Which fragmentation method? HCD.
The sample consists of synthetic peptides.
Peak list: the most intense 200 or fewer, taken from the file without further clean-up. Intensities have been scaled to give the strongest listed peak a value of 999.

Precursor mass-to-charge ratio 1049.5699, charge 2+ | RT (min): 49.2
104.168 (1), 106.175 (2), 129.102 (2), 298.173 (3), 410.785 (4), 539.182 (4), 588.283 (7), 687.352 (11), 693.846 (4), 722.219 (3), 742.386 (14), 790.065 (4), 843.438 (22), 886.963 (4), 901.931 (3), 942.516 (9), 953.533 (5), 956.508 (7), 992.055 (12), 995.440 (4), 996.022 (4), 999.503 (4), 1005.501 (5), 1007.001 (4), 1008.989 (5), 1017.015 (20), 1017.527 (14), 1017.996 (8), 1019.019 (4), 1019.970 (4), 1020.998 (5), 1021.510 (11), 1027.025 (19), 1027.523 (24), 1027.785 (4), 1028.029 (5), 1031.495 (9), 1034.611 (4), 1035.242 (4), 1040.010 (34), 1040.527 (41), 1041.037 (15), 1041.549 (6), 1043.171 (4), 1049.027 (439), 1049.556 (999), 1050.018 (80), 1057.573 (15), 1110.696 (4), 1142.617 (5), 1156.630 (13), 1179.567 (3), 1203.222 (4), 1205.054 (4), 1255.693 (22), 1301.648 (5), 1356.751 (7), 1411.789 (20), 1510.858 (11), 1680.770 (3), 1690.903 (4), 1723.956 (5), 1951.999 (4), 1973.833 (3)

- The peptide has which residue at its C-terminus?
  Arginine, R.

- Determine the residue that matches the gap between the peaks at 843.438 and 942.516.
  Gap: 99.078 | Match: valine (V) | Residue mass: 99.068

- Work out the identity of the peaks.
  742.386 -> y6 | 956.508 -> y8 | 1057.573 -> y9 | 1156.630 -> y10 | 1411.789 -> y13 | 1510.858 -> y14 | 1723.956 -> y16 | 992.055 -> y18^2 | 588.283 -> b5 | 687.352 -> b6 | 843.438 -> b8 | 942.516 -> b9 | 1142.617 -> b11 | 1255.693 -> b12 | 1356.751 -> b13 | 1040.527 -> y9-NH3

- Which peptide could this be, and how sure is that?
  DMKNVVGVVVTLTPENNLR
Confidence: firm

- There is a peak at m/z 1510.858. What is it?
  Identity of m/z 1510.858: y14 - the last 14 residues (VGVVVTLTPENNLR), charge 1+.

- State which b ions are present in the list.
  b5, b6, b8, b9, b11, b12 and b13.

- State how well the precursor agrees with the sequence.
  Against the calculated m/z of 1049.5699, the error is 0.0 ppm.

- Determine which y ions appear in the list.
  y6, y8, y9, y10, y13, y14, y16 and y18.